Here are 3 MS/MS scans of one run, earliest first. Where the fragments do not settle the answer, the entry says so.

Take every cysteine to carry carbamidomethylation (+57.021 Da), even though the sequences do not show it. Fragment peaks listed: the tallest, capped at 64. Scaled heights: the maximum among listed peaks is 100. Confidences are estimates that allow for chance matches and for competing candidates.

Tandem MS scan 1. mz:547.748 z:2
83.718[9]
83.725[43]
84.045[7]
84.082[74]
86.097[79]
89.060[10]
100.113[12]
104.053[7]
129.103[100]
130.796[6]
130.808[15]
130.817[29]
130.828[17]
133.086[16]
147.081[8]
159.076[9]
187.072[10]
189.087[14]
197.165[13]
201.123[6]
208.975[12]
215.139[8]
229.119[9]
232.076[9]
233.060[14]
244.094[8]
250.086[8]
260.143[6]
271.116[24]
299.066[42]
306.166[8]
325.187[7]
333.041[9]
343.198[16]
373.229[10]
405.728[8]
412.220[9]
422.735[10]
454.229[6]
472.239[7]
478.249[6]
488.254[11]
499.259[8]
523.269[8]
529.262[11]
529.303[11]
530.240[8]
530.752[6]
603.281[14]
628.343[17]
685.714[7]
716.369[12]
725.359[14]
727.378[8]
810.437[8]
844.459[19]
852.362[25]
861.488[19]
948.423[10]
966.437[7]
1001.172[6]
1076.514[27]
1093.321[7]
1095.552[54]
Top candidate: KLMDLEDCA [50%]
What each peak is: 84.045 (Imm-E-H2O); 84.082 (Imm-K-NH3); 86.097 (Imm-L/I); 104.053 (Imm-M); 232.076 (y2-H2O); 250.086 (y2); 373.229 (b3); 488.254 (b4)

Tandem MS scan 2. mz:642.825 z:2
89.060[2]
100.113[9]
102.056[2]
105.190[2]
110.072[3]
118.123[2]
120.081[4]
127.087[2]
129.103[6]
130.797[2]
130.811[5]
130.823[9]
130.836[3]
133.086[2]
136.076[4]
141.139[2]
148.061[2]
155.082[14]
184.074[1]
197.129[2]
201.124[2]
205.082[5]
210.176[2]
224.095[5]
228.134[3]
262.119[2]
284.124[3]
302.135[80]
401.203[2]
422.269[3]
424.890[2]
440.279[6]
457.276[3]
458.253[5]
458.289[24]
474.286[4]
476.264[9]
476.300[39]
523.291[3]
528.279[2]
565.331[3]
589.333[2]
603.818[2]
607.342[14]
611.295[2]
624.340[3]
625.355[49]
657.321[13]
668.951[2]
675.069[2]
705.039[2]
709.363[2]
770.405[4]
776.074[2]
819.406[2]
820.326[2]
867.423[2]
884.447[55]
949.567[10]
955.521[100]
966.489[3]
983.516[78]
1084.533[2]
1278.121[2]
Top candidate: RELEELNVPGE [99%]
Bond coverage: 7 of 10
Organism: Bos taurus
What each peak is: 102.056 (Imm-E); 148.061 (y1); 205.082 (y2); 284.124 (y3-H2O); 302.135 (y3); 401.203 (y4); 528.279 (b4); 657.321 (b5); 770.405 (b6); 867.423 (b7-NH3); 884.447 (b7); 955.521 (a8); 966.489 (b8-NH3); 983.516 (b8)

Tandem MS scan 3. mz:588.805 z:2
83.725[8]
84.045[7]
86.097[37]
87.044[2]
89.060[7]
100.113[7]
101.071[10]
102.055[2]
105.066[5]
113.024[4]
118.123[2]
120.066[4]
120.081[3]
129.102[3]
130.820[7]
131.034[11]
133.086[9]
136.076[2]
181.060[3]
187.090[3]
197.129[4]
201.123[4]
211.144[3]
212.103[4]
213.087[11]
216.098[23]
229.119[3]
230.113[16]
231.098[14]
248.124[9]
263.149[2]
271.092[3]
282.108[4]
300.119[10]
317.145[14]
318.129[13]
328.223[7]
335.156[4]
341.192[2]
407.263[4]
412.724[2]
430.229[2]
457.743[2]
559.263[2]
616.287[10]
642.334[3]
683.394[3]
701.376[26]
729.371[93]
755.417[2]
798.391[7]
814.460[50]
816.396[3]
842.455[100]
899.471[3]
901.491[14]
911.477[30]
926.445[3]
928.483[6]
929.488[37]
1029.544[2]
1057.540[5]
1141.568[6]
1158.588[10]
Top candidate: SPRMSGLLSQT [99%]
Bond coverage: 7 of 10
Organism: Homo sapiens
What each peak is: 84.045 (Imm-Q-NH3); 86.097 (Imm-L/I); 101.071 (Imm-Q); 102.055 (y1-H2O); 120.066 (y1); 201.123 (internal-LS); 216.098 (internal-SQ); 230.113 (y2-H2O); 231.098 (y2-NH3); 248.124 (y2); 317.145 (y3-H2O); 318.129 (y3-NH3); 335.156 (y3); 341.192 (b3); 412.724 (b8-H2O^2+); 430.229 (y4-H2O); 559.263 (b5); 616.287 (b6); 642.334 (internal-PRMSGL); 701.376 (a7); 729.371 (b7); 814.460 (a8); 842.455 (b8); 901.491 (a9); 911.477 (b9-H2O); 929.488 (b9); 1029.544 (a10); 1057.540 (b10)

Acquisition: Organism of origin: Homo sapiens. Sample details: strain: hiPSC22; material: cells; treatment: untreated; extract: MHC class I immunoprecipitation (W6/32). Note that the peptides were measured with no protease digestion. The data come from Q Exactive HF.